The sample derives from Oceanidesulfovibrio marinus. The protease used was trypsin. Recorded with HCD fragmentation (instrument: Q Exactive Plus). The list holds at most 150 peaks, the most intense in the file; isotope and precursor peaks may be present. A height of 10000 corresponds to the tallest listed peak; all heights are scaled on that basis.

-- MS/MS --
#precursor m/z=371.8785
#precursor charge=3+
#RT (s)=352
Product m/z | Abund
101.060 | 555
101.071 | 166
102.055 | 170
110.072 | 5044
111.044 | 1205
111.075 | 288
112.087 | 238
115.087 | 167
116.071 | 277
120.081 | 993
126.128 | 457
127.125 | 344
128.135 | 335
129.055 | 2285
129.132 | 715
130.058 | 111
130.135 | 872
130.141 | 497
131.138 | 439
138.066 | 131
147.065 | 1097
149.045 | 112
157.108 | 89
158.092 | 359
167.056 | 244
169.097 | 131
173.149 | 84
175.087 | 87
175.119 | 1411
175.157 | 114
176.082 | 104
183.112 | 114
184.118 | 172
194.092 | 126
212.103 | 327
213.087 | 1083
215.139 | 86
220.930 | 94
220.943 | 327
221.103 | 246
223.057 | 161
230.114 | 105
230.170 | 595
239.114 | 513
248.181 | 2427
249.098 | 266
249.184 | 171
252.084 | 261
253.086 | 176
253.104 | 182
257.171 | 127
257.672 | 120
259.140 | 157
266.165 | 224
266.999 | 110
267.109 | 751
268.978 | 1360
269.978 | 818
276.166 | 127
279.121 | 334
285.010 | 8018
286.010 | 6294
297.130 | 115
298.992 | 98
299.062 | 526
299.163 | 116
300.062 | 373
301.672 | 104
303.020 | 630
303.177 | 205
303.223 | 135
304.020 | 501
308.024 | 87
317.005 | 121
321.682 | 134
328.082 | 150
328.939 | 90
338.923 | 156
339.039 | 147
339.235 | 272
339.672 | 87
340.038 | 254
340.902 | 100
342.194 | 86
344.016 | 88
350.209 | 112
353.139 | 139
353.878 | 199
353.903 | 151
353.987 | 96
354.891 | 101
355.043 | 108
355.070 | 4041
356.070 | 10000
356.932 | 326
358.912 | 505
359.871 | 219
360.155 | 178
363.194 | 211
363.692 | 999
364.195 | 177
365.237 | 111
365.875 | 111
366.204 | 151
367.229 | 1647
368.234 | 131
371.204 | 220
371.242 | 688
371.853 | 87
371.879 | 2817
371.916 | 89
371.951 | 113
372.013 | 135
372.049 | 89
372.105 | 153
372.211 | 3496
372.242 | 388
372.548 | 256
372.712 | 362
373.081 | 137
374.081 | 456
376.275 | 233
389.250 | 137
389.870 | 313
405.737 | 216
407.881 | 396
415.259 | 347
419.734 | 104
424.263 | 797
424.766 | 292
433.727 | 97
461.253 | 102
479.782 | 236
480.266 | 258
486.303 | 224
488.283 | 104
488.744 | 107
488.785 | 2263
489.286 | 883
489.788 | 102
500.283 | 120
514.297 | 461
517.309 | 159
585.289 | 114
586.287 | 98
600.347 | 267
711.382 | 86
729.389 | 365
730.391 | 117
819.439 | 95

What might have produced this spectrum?
(tmt)-HETQLTR
Estimated confidence: confident, 98%
Not ruled out: none close

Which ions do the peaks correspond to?
101.071 -> Imm-Q; 102.055 -> Imm-E; 110.072 -> Imm-H; 111.075 -> Imm-H 13C; 112.087 -> Imm-R-NH3; 126.128 -> reporter; 127.125 -> reporter; 128.135 -> reporter; 129.132 -> reporter; 130.135 -> reporter; 130.141 -> reporter; 131.138 -> reporter; 157.108 -> y1-H2O; 158.092 -> y1-NH3; 175.119 -> y1; 184.118 -> b1++; 230.170 -> whole tag; 259.140 -> y2-NH3; 276.166 -> y2; 299.163 -> b3++; 339.235 -> a1; 363.194 -> b4++; 365.875 -> parent-H2O+++; 366.204 -> parent-NH3+++; 367.229 -> b1; 368.234 -> b1 13C; 371.242 -> y3-H2O; 371.879 -> parent+++; 389.250 -> y3; 419.734 -> b5++; 461.253 -> b6-H2O++; 500.283 -> y4-NH3; 517.309 -> y4; 600.347 -> y5-H2O; 729.389 -> y6-H2O; 730.391 -> y6-H2O 13C

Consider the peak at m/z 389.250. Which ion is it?
m/z 389.250 is y3: the last 3 residues (LTR), charge 1+.

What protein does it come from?
Flavin prenyltransferase UbiX (ubiX, A0ABX6NK58), residues 49 to 55.

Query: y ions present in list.
y1, y2, y3 and y4.

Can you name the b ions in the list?
b1, b3, b4 and b5.